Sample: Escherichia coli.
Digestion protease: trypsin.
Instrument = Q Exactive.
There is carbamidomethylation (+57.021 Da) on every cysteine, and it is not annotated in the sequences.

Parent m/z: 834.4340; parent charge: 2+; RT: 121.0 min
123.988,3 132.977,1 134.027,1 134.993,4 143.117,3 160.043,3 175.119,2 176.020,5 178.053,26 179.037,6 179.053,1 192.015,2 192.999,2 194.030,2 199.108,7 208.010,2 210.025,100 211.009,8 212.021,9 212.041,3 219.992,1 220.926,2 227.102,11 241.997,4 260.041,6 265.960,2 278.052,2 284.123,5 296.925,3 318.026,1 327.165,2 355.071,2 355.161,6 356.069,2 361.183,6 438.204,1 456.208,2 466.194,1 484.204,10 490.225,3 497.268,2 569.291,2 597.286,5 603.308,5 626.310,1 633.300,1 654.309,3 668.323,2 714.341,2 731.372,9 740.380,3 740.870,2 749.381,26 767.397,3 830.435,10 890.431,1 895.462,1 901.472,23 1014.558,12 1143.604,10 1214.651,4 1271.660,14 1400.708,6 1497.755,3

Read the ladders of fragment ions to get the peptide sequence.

Converting the precursor at m/z 834.4340 (2+) to neutral mass gives 1666.853 Da.

y ions: C-terminus first, starting mass water plus a proton (19.018):
y1 175.119: +156.101 = R
y(n) 361.183: +186.064 = possibly W, or A + D, or E + G (order not shown)
y(n) 490.225: +129.042 = E
y(n) 603.308: +113.083 = L/I
y(n) 731.372: +128.064 = Q
y(n) 830.435: +99.063 = V
y(n) 901.472: +71.037 = A
y(n) 1014.558: +113.086 = L/I
y(n) 1143.604: +129.046 = E
y(n) 1271.660: +128.056 = possibly Q, or A + G (order not shown)
y(n) 1400.708: +129.048 = E
y(n) 1497.755: +97.047 = P
From the final y ion to the full peptide (MH+): 170.11 = possibly A + V, or G + L/I (order not shown)

For the b series, read from the N-terminus and start from a proton (1.007):
b(n) 654.309: +653.302 = a stretch of undetermined residues
b(n) 767.397: +113.088 = L/I

From these steps alone: [170.11 Da]PE[128.056 Da]ELAVQLE[186.064 Da]R. L is written for L/I.

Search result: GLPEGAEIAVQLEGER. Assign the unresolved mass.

The gap of 170.11 is GL, calculated 170.106.
The gap of 128.056 is GA, calculated 128.059.
The gap of 186.064 is GE, calculated 186.064.
Peptide mass: 1666.853 Da (calculated).

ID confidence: almost certain, 99%
What each peak is: y1 (175.119) | y3 (361.183) | y4 (490.225) | y5 (603.308) | y6 (731.372) | y7 (830.435) | y8 (901.472) | y9 (1014.558) | y10 (1143.604) | y12 (1271.660) | y13 (1400.708) | y14 (1497.755) | y14++ (749.381) | b7 (654.309) | b8 (767.397) | y6-NH3 (714.341) | y14-H2O++ (740.380) | y14-NH3++ (740.870) | a2 (143.117) | a7 (626.310) | int. PEG (284.123) | int. PEGA (355.161) | int. PEGAE (484.204) | int. PEGAEI (597.286)